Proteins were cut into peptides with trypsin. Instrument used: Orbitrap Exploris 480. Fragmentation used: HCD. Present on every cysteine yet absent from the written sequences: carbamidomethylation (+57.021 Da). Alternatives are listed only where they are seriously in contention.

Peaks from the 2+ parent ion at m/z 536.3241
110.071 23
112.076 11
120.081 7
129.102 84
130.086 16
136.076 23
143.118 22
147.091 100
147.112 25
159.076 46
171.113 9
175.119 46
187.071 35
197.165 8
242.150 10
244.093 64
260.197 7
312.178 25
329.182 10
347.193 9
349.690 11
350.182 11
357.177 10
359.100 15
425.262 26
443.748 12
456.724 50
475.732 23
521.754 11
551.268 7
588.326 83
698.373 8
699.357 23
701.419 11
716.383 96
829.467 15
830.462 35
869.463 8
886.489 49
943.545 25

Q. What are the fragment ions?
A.
147.112 y1+ +K
347.193 y3+ +AE
701.419 y6+ +ILQ
830.462 y7+ +E
943.545 y8+ +L
129.102 y1-H2O+
130.086 y1-NH3+
329.182 y3-H2O+

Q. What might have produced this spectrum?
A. KLEILQAEK
Probability correct: 99%
Apparently also in the isolation window: DAGLQYLHR (2+), giving y1+ 175.119, b2+ 187.071, b3+ 244.093, y2+ 312.178, b4+ 357.177, y3+ 425.262, y4+ 588.326, y5+ 716.383, y6+ 829.467, y7+ 886.489